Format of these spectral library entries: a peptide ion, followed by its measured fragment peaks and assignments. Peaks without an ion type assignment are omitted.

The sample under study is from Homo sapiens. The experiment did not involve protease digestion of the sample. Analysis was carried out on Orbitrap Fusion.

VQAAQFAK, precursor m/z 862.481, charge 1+
add_peak(147.113, 170) = y1
add_peak(200.103, 374) = int. QA
add_peak(218.150, 191) = y2
add_peak(228.134, 988) = b2
add_peak(271.141, 638) = int. QAA
add_peak(276.134, 171) = int. QF
add_peak(299.172, 999) = b3
add_peak(347.171, 458) = int. AQF
add_peak(353.182, 82) = b4-17
add_peak(365.219, 767) = y3
add_peak(370.210, 508) = b4
add_peak(399.199, 119) = int. QAAQ
add_peak(418.210, 272) = int. AAQF
add_peak(475.267, 294) = y4-18
add_peak(476.251, 537) = y4-17
add_peak(493.277, 361) = y4
add_peak(498.267, 117) = b5
add_peak(564.314, 392) = y5
add_peak(635.353, 809) = y6
add_peak(645.334, 140) = b6
Match probability: 99%

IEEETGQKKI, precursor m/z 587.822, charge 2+
add_peak(102.055, 98) = immonium E
add_peak(215.140, 808) = a2
add_peak(231.099, 92) = int. ET
add_peak(241.083, 176) = int. EE-18
add_peak(243.135, 480) = b2
add_peak(257.198, 155) = int. KK
add_peak(259.094, 140) = int. EE
add_peak(260.197, 175) = y2
add_peak(287.136, 135) = int. TGQ
add_peak(388.294, 111) = y3
add_peak(416.178, 55) = int. ETGQ
add_peak(442.279, 86) = int. GQKK
add_peak(457.754, 111) = y8-18^2
add_peak(466.760, 122) = y8^2
add_peak(522.273, 240) = b9^2
add_peak(531.278, 295) = y9^2
add_peak(573.374, 164) = y5
add_peak(674.419, 354) = y6
add_peak(785.458, 113) = y7-18
add_peak(803.464, 258) = y7
add_peak(914.496, 279) = y8-18
add_peak(915.488, 64) = y8-17
add_peak(932.508, 999) = y8
add_peak(1043.535, 161) = b9
add_peak(1061.550, 788) = y9
Match probability: 99%

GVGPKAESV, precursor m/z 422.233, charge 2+
add_peak(118.086, 224) = y1
add_peak(127.087, 164) = int. GP-28
add_peak(129.103, 999) = a2
add_peak(155.082, 185) = int. GP
add_peak(157.097, 168) = b2
add_peak(205.119, 155) = y2
add_peak(226.156, 282) = int. PK
add_peak(283.177, 221) = int. GPK
add_peak(297.192, 46) = int. PKA
add_peak(354.214, 271) = int. GPKA
add_peak(426.236, 45) = int. PKAE
add_peak(482.309, 39) = a6
add_peak(492.294, 68) = b6-18
add_peak(510.305, 59) = b6
add_peak(513.266, 43) = int. PKAES
add_peak(533.294, 59) = y5
add_peak(611.353, 53) = a7
add_peak(621.339, 43) = b7-18
add_peak(630.348, 96) = y6
add_peak(639.347, 134) = b7
add_peak(669.359, 89) = y7-18
add_peak(687.368, 221) = y7
add_peak(708.368, 81) = b8-18
add_peak(726.379, 89) = b8
Match probability: 99%

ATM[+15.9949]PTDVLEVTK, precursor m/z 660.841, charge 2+
add_peak(129.102, 25) = y1-18
add_peak(147.113, 34) = y1
add_peak(173.092, 25) = b2
add_peak(248.161, 64) = y2
add_peak(302.117, 58) = b3-18
add_peak(314.133, 34) = int. PTD
add_peak(347.227, 60) = y3
add_peak(413.204, 122) = int. PTDV
add_peak(476.273, 72) = y4
add_peak(526.289, 44) = int. PTDVL
add_peak(589.358, 121) = y5
add_peak(628.841, 30) = parent-64^2
add_peak(655.331, 224) = int. PTDVLE
add_peak(688.426, 76) = y6
add_peak(803.451, 88) = y7
add_peak(904.498, 107) = y8
add_peak(983.549, 48) = y9-18
add_peak(1001.552, 999) = y9
Match probability: 99%

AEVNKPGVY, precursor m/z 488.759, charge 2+
add_peak(102.055, 260) = immonium E
add_peak(136.076, 147) = immonium Y
add_peak(155.082, 469) = int. PG
add_peak(173.092, 776) = a2
add_peak(182.081, 229) = y1
add_peak(201.087, 596) = b2
add_peak(214.119, 54) = int. VN
add_peak(226.155, 100) = int. KP
add_peak(254.150, 444) = int. PGV
add_peak(281.150, 107) = y2
add_peak(382.245, 113) = int. KPGV
add_peak(435.224, 999) = y4
add_peak(479.751, 125) = parent-18^2
add_peak(524.283, 65) = b5-18
add_peak(563.319, 242) = y5
add_peak(677.362, 358) = y6
add_peak(776.432, 357) = y7
Match probability: 99%